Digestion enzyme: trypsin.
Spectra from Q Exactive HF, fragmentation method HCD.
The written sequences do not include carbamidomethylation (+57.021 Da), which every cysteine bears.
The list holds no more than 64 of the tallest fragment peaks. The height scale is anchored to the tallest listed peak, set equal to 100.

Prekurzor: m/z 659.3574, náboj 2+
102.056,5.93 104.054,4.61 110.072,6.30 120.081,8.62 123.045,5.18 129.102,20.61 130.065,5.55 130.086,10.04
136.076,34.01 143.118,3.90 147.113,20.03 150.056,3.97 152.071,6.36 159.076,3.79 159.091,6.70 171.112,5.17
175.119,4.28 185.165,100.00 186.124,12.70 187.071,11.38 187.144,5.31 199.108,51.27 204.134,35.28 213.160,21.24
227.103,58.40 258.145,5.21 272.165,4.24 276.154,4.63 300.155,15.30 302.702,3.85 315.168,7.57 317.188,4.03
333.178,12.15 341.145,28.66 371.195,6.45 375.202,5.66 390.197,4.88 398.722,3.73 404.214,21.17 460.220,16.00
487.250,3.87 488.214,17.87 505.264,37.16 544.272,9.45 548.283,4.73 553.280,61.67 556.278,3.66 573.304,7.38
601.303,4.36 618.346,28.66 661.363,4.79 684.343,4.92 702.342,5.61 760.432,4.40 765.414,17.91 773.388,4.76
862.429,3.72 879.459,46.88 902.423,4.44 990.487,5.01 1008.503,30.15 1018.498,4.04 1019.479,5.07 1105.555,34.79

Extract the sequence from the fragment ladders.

Given a precursor m/z of 659.3574 and a charge of 2+, the neutral mass equals 1316.700 Da.

y ladder, starting at 19.018 for water plus a proton, read from the C-terminus:
y1 147.113: +128.095 = K
y2 204.134: +57.021 = G
y3 333.178: +129.044 = E
y4 404.214: +71.036 = A
y5 505.264: +101.050 = T
y6 618.346: +113.082 = L/I
y7 765.414: +147.068 = F
y8 879.459: +114.045 = N
y9 1008.503: +129.044 = E
y10 1105.555: +97.052 = P
Gap from the last y ion to MH+: 212.15 = a gap consistent with L/I + V

The steps fix <212.15>PENFLTAEGK, where a mass stands for residues that they leave open. Mass does not tell L from I, so L stands for either.

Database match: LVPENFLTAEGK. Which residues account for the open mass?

LV weighs 212.152, for the gap of 212.15.
The peptide's calculated mass is 1316.698 Da.

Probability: 0.99
Matched peaks: 147.11: y1; 204.13: y2; 333.18: y3; 404.21: y4; 505.26: y5; 618.35: y6; 765.41: y7; 879.46: y8; 1008.50: y9; 1105.56: y10; 553.28: y10^2; 213.16: b2; 129.10: y1-H2O; 130.09: y1-NH3; 186.12: y2-H2O; 315.17: y3-H2O; 487.25: y5-H2O; 862.43: y8-NH3; 990.49: y9-H2O; 544.27: y10-H2O^2; 185.17: a2; 159.08: internal EG-CO; 187.07: internal EG; 199.11: internal PE-CO; 227.10: internal PE; 341.15: internal PEN; 375.20: internal NFL; 488.21: internal PENF; 601.30: internal PENFL; 702.34: internal PENFLT; 102.06: immonium E; 120.08: immonium F